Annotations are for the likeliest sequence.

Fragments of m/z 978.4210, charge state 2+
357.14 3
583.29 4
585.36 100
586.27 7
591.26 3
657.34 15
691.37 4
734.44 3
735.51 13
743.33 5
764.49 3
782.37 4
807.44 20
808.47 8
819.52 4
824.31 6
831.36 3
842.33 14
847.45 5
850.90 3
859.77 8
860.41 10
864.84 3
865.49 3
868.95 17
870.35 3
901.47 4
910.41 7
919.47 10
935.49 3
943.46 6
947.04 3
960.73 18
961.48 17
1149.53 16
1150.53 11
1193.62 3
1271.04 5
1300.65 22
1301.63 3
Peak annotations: 910.41 = y7-NH3+, 901.47 = b8+
Call: TKDGEQIEQEEDDEKY (45%) or SEVSNSSGETLGADSDLSSN (15%)
Observed mass: 1954.827 Da

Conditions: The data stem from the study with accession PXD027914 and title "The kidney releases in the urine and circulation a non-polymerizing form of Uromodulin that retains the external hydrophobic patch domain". The sample was obtained from Homo sapiens. Sample conditions: method: Orbitrap Fusion Lumos, chymotrypsin digest, CID. Proteins were digested with chymotrypsin. Fragmentation was done with CID. MS2 resolution: low (0.5 m/z tolerance).